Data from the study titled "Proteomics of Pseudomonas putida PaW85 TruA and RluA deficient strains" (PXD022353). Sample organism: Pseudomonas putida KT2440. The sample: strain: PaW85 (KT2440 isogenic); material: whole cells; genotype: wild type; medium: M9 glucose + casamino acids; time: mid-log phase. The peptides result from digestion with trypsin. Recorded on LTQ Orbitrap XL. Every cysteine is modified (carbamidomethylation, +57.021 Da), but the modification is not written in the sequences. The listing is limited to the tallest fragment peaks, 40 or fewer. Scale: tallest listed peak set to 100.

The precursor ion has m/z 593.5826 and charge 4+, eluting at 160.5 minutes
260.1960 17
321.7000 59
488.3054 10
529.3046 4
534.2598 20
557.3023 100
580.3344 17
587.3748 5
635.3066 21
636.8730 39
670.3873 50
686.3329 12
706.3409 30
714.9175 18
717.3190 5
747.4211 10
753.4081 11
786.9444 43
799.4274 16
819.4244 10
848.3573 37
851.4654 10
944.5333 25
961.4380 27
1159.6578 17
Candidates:
* IGRTEIEGSGVLSKEDIVEVLK | almost certain
Modifications: none; Chemical formula: C103H179N27O36; Backbone bonds with an ion: 11 of 21; Source protein: DNA-directed RNA polymerase subunit beta (rpoB, Q88QP2); Location: 414-435
Peak identities:
  260.1960 y2
  488.3054 y4
  587.3748 y5
  944.5333 y8
  1159.6578 y10
  580.3344 y10++
  636.8730 y11++
  714.9175 y13++
  786.9444 y15++
  851.4654 y16++
  753.4081 y21+++
  557.3023 b5
  670.3873 b6
  799.4274 b7
  529.3046 a5
Probable second peptide in the scan: HSLTDYMIIATGTSNR [z=3] - y5 534.2598, y6 635.3066, b6 717.3190, y8 819.4244, b7 848.3573, b8 961.4380